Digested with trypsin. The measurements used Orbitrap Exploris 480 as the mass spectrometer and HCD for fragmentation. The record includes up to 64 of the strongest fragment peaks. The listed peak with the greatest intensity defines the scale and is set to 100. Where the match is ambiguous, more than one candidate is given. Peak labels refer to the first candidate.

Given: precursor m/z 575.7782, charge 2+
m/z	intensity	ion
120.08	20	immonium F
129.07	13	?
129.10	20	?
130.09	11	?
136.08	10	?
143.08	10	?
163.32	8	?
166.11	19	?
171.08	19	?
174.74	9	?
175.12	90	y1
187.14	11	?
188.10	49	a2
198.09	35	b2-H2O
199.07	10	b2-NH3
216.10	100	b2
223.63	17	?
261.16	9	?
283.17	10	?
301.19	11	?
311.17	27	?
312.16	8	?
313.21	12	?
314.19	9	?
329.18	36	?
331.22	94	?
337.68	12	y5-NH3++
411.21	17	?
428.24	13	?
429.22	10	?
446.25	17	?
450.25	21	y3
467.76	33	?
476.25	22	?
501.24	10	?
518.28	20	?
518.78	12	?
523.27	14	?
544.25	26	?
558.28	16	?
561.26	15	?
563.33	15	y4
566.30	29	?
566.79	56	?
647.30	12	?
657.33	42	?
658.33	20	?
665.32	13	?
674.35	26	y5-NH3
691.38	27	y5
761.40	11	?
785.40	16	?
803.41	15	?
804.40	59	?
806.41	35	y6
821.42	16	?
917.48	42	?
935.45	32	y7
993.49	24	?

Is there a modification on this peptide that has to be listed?
No.

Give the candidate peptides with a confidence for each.
TNEDQLFQR (0.99)